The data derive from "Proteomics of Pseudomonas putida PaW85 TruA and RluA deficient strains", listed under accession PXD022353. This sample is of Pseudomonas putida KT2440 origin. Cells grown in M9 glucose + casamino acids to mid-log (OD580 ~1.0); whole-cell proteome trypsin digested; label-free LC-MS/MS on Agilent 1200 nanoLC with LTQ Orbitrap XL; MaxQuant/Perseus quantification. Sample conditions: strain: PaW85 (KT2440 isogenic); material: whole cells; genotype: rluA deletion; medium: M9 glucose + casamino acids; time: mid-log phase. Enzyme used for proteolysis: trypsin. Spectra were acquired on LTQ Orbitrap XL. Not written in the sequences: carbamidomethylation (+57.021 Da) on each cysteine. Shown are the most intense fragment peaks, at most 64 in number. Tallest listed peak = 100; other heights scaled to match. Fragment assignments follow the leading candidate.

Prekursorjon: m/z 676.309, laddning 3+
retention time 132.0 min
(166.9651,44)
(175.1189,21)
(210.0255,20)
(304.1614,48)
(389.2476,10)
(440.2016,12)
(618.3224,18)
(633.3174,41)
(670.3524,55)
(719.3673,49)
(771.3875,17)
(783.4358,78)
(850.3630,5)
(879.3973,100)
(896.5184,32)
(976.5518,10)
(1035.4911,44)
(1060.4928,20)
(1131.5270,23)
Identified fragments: y1+ at 175.1189, y3+ at 389.2476, y7++ at 440.2016, y5+ at 618.3224, y6+ at 719.3673, b8+ at 850.3630, y7+ at 879.3973, y9+ at 1035.4911
Ranking:
  ANDTDYGLAAGVCTNDITR | strong
Formula: C82H131N25O33S; Monoisotopic mass: 2025.9062 Da; Taxon: Pseudomonas putida; Precursor neutral mass: 2025.905 Da; Order not shown by the fragments: A1-L8, G11-V12, N15-D16, I17-T18